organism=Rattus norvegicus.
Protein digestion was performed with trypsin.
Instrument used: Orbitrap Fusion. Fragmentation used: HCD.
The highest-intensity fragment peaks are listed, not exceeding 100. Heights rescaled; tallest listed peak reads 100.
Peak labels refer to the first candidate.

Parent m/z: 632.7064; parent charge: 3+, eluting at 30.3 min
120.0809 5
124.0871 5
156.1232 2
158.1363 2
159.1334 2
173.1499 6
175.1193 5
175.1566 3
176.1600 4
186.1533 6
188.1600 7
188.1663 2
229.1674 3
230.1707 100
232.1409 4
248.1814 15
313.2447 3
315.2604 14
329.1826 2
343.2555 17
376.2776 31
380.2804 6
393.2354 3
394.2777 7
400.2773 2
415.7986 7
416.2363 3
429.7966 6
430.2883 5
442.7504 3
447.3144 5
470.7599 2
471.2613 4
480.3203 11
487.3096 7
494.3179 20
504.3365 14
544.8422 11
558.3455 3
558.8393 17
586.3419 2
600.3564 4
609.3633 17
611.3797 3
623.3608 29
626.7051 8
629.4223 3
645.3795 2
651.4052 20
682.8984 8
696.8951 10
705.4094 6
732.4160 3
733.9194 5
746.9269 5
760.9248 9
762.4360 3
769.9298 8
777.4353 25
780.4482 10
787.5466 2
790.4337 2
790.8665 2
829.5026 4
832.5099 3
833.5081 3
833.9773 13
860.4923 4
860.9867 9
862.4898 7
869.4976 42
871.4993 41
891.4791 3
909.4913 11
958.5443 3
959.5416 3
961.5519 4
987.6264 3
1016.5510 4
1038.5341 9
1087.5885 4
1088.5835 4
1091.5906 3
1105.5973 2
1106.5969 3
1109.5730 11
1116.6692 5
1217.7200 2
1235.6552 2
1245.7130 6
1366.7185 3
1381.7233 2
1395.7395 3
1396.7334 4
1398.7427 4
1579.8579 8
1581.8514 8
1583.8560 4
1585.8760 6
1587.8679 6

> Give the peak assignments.
y1 +K[+229.1629] (376.2776) | y2 +Q (504.3365) | y3 +F (651.4052) | y4 +E (780.4482) | y5 +E (909.4913) | y6 +E (1038.5341) | y7 +A (1109.5730) | y8++ +K[+229.1629] (733.9194) | y9++ +S (777.4353) | b1 +[+229.1629]-I (343.2555) | b2 +S (430.2883) | b3 +K[+229.1629] (787.5466) | b3++ (394.2777) | b4++ +A (429.7966) | b5 +E (987.6264) | b5++ (494.3179) | b6 +E (1116.6692) | b6++ (558.8393) | b7 +E (1245.7130) | b7++ (623.3608) | b8++ +F (696.8951) | b9++ +Q (760.9248) | y2-NH3 (487.3096) | y4-H2O (762.4360) | y5-H2O (891.4791) | a1 (315.2604) | a7 (1217.7200) | prec-H2O+++ (626.7051) | internal K[+229.1629]AE (558.3455) | internal SK[+229.1629]AE (645.3795) | imm F (120.0809) | cleaved tag (230.1707)

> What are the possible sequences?
[+229.1629]-ISK[+229.1629]AEEEFQK[+229.1629]
Assignment confidence: secure, 99%